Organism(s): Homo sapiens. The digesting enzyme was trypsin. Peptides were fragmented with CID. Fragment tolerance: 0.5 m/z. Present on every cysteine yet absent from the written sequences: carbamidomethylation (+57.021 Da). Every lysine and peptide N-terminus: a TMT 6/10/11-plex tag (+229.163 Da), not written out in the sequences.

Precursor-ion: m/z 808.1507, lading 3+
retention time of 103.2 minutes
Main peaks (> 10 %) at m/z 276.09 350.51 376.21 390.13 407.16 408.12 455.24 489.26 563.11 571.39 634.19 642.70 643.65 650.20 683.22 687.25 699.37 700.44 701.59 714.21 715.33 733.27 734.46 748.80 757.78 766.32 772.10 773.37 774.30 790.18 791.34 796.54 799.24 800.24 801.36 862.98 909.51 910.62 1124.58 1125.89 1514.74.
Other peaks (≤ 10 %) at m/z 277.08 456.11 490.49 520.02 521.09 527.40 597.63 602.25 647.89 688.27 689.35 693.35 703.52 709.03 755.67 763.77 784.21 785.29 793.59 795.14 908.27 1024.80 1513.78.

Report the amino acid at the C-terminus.
The residue is lysine (K).

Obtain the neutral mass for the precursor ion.
Evaluating 3 × (m/z − 1.00728) gives 2421.430 Da.

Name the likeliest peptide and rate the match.
IALCLPNICTQPIPLLK
Confidence in the match: near certain, 99%

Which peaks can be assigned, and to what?
376.21	y1
455.24	y6(2+)
489.26	y2
527.40	b3
563.11	b8(2+)
602.25	y3
642.70	b9(2+)
650.20	y9(2+)
687.25	b4
693.35	b10(2+)
699.37	y4
700.44	y4 13C
757.78	b11(2+)
763.77	y11(2+)
909.51	y6
1124.58	b8
1513.78	b11

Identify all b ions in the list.
b3, b4, b8, b9, b10 and b11.

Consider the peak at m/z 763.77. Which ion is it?
At m/z 763.77: y11(2+), corresponding to the last 11 residues (NICTQPIPLLK), charge 2+.

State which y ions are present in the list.
y1, y2, y3, y4, y6, y9 and y11.